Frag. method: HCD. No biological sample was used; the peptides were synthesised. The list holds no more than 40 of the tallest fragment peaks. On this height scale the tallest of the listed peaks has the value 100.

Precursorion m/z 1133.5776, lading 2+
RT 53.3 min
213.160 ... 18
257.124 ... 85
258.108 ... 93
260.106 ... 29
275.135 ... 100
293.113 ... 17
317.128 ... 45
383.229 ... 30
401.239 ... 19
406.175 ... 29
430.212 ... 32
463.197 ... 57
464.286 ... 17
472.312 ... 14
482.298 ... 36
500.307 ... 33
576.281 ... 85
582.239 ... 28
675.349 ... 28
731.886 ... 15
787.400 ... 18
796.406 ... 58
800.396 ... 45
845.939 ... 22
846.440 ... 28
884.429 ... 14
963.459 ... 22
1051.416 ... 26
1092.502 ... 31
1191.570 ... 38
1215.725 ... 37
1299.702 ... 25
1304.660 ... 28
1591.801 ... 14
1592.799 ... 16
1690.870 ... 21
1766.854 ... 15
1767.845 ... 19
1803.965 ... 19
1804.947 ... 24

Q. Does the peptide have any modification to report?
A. No, none.

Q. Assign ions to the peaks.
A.
ion	m/z
y2 +QQ	275.135
y3 +M	406.175
y4 +G	463.197
y5 +L	576.281
y6 +V	675.349
y15	1766.854
b2 +LV	213.160
b4 +ST	401.239
b5 +V	500.307
b12	1299.702
b13^2 +Y	731.886
b14 +E	1591.801
b14^2	796.406
b15 +V	1690.870
b15^2	845.939
b16 +L	1803.965
y2-H2O	257.124
y2-NH3	258.108
b4-H2O	383.229
b5-H2O	482.298
b14-H2O^2	787.400
a5	472.312
internal-MQ	260.106
internal-YE	293.113
internal-GMQ	317.128
internal-LGMQ	430.212
b15^2+i	846.440
b14+i	1592.799
y15+i	1767.845

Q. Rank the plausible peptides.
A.
* LVSTVPKNMESIYEVLGMQQ | high

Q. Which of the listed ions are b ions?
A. b2, b4, b5, b12, b13, b14, b15 and b16.

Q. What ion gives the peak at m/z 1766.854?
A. m/z 1766.854 is y15: the last 15 residues (PKNMESIYEVLGMQQ), charge 1+.